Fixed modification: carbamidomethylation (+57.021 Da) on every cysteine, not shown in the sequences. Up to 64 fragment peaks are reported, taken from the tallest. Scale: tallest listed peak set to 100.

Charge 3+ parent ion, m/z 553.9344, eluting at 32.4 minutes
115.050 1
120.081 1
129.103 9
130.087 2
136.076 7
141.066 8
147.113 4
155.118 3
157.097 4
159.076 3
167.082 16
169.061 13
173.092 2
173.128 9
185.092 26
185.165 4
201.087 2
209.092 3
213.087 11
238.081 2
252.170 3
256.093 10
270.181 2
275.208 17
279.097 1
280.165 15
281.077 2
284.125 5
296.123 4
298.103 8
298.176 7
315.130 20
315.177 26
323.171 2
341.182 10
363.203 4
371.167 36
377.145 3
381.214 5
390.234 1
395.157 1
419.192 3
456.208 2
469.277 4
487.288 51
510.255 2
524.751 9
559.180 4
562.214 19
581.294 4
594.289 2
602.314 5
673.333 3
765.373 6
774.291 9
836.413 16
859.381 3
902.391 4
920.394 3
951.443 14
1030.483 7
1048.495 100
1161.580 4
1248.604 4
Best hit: NAEPSIPDAYDPN(+0.98)KK 99%
Modified residues: deamidation on N13 | Formula: C72H110N18O27 | Precursor error: +1.6 ppm | Bonds covered: 12 of 14 | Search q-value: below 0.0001 | Protein match: Catalase-peroxidase (katG, A0A8S8ZXI8) | Organism: Sordaria macrospora | Stretches of unproven order: N1-E3
Assigned peaks:
y1-H2O+: 129.103
y1-NH3+: 130.087
imm Y: 136.076
y1+: 147.113
internal PS-CO: 157.097
internal PS-H2O: 167.082
b2-NH3+: 169.061
internal AE-CO: 173.092
internal PS: 185.092
internal AE: 201.087
internal PD: 213.087
y2+: 275.208
internal YD: 279.097
internal PSI-H2O: 280.165
internal PDA: 284.125
b3-NH3+: 298.103
internal PSI: 298.176
b3+: 315.130
internal PN(+0.98)K: 341.182
y3+: 390.234
b4-NH3+: 395.157
internal DPN(+0.98)K: 456.208
y4-H2O+: 469.277
y4+: 487.288
internal PSIPD: 510.255
y9++: 524.751
internal PDAYD: 562.214
y10++: 581.294
b6-H2O+: 594.289
y5+: 602.314
y12++: 673.333
y6+: 765.373
y7+: 836.413
y8+: 951.443
y9-H2O+: 1030.483
y9+: 1048.495
y10+: 1161.580
y11+: 1248.604

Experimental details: Taxon: Sordaria macrospora. Recorded for this sample: strain: R19027 (wild type); genotype: wild type; genome: PRJNA391581; material: mycelium; time: 7 days; medium: BMM liquid medium; method: trypsin digestion, pH 8. Digestion protease: trypsin.